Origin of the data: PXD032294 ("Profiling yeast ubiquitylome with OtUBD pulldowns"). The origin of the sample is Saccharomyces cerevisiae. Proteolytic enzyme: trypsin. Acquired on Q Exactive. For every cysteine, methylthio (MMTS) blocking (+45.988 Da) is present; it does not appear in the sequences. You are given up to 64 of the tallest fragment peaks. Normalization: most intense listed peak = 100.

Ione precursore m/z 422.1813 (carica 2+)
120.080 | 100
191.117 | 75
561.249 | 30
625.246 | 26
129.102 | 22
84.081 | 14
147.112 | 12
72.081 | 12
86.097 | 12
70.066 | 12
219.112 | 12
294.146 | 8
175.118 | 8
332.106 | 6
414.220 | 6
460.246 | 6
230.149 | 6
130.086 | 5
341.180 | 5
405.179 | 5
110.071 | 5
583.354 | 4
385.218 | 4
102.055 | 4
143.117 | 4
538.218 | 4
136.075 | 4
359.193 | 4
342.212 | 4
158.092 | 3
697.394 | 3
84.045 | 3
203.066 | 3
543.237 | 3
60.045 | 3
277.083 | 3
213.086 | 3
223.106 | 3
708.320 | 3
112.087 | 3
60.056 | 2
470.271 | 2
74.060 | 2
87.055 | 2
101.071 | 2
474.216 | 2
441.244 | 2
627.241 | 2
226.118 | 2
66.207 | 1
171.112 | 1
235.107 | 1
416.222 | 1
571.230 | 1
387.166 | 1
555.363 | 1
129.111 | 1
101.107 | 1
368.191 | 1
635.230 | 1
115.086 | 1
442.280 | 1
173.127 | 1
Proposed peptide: AFSDEM[Oxidation]K, 0.98
Modifications: oxidation on M6 | Formula: C35H54N8O14S | Calculated mass: 842.3480 Da | Backbone bonds with an ion: 4 of 6 | Species: Saccharomyces cerevisiae | Measured neutral mass: 842.348 Da
Ion assignments:
  147.112 y1
  294.146 y2
  538.218 y4
  625.246 y5
  219.112 b2
  129.102 y1-H2O
  130.086 y1-NH3
  230.149 y2-CH4SO
  359.193 y3-CH4SO
  405.179 y3-H2O
  474.216 y4-CH4SO
  561.249 y5-CH4SO
  708.320 y6-CH4SO
  191.117 a2
  203.066 internal-SD
  235.107 internal-FS
  277.083 internal-EM[Oxidation]
  332.106 internal-SDE
  60.045 immonium S
  84.045 immonium E-H2O
  84.081 immonium K-NH3
  101.107 immonium K
  102.055 immonium E
  120.080 immonium F